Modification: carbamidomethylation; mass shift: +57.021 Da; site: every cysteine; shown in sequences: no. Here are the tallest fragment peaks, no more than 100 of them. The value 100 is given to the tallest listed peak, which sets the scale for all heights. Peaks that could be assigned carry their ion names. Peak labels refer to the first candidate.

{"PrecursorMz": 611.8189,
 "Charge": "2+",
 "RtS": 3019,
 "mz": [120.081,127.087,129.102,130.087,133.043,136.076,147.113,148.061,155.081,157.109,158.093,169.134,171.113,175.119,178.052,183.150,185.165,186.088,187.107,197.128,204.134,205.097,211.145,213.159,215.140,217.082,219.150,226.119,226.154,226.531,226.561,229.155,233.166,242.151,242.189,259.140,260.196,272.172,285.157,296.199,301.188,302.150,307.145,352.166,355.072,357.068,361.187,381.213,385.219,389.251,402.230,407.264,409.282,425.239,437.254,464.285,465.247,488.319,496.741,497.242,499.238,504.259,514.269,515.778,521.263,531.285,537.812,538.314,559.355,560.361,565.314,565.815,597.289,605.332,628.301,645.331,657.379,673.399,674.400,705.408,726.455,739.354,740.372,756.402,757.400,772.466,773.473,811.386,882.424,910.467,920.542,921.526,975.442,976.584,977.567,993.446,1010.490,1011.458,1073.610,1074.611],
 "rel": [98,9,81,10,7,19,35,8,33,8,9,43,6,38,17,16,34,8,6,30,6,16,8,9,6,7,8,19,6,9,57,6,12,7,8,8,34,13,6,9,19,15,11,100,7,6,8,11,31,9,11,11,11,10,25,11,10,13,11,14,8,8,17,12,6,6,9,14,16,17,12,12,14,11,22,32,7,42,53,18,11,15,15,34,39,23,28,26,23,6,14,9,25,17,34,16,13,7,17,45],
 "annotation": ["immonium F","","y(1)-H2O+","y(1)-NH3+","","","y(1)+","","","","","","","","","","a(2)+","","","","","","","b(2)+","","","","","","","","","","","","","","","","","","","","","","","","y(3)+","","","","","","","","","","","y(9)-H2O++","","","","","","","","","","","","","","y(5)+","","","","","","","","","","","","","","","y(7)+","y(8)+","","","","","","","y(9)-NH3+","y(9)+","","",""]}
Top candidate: VLQADVSEFSK
Match confidence: 99%
Modified residues: none; Molecular formula: C54H87N13O19; Calculated mass: 1221.6241 Da; Precursor mass error: -0.7 ppm; Share of listed intensity explained: 20%; Protein's organism: Fervidobacterium pennivorans

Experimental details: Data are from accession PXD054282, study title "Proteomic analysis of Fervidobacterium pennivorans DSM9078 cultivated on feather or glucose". The biological material was derived from Fervidobacterium pennivorans DSM 9078. The sample: strain: DSM 9078; genome: CP003260. Digestion was done with trypsin. Measurements were performed with Orbitrap Exploris 480 as the instrument.